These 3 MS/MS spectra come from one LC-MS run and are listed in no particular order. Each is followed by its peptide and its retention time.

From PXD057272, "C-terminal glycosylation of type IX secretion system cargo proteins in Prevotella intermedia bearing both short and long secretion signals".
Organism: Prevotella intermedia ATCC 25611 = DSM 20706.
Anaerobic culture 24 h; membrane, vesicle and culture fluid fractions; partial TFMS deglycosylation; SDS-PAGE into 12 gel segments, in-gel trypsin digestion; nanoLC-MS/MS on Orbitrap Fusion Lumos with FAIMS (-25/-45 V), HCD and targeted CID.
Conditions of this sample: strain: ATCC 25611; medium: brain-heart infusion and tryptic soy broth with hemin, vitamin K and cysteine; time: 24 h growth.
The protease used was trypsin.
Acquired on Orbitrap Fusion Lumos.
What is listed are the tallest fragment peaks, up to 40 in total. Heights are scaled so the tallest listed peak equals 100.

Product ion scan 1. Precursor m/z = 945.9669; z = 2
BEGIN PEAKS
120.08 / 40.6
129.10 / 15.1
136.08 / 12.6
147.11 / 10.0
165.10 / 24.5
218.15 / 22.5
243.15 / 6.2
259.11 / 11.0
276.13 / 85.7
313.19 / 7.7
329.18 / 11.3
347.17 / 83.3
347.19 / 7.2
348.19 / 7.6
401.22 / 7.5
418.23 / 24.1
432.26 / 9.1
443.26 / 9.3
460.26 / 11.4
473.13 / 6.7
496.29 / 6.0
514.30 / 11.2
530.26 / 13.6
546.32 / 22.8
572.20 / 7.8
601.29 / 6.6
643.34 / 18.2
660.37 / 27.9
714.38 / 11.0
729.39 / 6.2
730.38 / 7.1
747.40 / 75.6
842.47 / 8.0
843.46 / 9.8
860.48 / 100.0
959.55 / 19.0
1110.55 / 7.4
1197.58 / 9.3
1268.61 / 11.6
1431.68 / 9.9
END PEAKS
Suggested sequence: FQALYASC[+47.9847]VLSNKAEAK [probable, 90%]
Marked peaks: 860.48 y8 | 276.13 b2 | 347.17 b3 | 747.40 y7 | 120.08 Imm-F | 660.37 y6 | 418.23 y4 | 546.32 y5 | 218.15 y2 | 959.55 y9 | 643.34 y6-17 | 129.10 y1-18 | 136.08 Imm-Y | 1268.61 y12 | 460.26 b4 | 329.18 y3-18 | 259.11 b2-17 | 147.11 y1 | 1431.68 y13 | 843.46 y8-17 | 443.26 internal LSNK | 1197.58 y11 | 432.26 a4 | 842.47 y8-18 | 313.19 internal QAL | 348.19 internal ALY | 401.22 internal SNKA | 1110.55 y10 | 347.19 y3 | 730.38 y7-17 | 473.13 internal YASC[+47.9847] | 729.39 y7-18 | 243.15 internal NK
RT: 40.4 min

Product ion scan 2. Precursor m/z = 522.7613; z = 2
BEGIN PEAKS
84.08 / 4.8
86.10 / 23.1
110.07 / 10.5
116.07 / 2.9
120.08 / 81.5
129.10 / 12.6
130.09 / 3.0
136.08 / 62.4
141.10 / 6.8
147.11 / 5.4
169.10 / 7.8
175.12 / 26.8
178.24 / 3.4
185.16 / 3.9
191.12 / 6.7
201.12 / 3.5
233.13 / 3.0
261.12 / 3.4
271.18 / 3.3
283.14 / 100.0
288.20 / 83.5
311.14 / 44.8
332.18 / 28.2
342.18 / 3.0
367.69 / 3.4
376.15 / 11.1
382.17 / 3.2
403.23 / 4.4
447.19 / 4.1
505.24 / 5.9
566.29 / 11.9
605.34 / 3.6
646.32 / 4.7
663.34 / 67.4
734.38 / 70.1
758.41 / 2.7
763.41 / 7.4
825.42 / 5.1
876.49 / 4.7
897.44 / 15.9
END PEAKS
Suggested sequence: FYAPYDIR [secure, 99%]
Marked peaks: 283.14 a2 | 288.20 y2 | 120.08 Imm-F | 734.38 y6 | 663.34 y5 | 136.08 Imm-Y | 311.14 b2 | 332.18 y5^2+ | 175.12 y1 | 86.10 Imm-L/I | 897.44 y7 | 566.29 y4 | 376.15 internal PYD | 169.10 internal AP | 141.10 internal AP-28 | 646.32 y5-17 | 403.23 y3 | 447.19 internal APYD | 261.12 internal PY | 367.69 y6^2+ | 271.18 y2-17 | 382.17 b3 | 233.13 internal PY-28
RT: 36.8 min

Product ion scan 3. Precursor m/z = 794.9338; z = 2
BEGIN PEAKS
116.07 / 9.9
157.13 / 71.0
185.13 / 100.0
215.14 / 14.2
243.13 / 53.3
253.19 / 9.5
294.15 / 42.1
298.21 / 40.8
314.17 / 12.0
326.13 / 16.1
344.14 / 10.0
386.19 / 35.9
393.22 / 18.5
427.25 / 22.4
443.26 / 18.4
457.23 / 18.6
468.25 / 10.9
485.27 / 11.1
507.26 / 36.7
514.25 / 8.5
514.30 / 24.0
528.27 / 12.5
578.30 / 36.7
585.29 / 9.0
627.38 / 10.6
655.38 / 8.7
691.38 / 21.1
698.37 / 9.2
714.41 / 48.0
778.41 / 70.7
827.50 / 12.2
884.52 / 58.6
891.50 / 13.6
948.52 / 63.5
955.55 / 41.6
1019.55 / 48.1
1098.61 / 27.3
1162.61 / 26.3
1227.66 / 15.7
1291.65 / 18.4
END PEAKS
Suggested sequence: AILEE[+14.0157]AGISLANVM[+15.9949]K [probable, 90%]
Marked peaks: 185.13 b2 | 157.13 a2 | 778.41 y7 | 948.52 y9 | 884.52 y9-64 | 243.13 internal LE | 1019.55 y10 | 714.41 y7-64 | 294.15 y2 | 955.55 y10-64 | 298.21 b3 | 507.26 y4 | 578.30 y5 | 386.19 internal LEE[+14.0157] | 1098.61 y11-64 | 1162.61 y11 | 514.30 y5-64 | 427.25 b4 | 691.38 y6 | 457.23 internal LEE[+14.0157]A | 393.22 y3 | 1291.65 y12 | 443.26 y4-64 | 326.13 internal EE[+14.0157]A-18 | 1227.66 y12-64 | 215.14 internal LE-28 | 891.50 y8 | 827.50 y8-64 | 627.38 y6-64 | 344.14 internal EE[+14.0157]A | 698.37 b7
RT: 46.1 min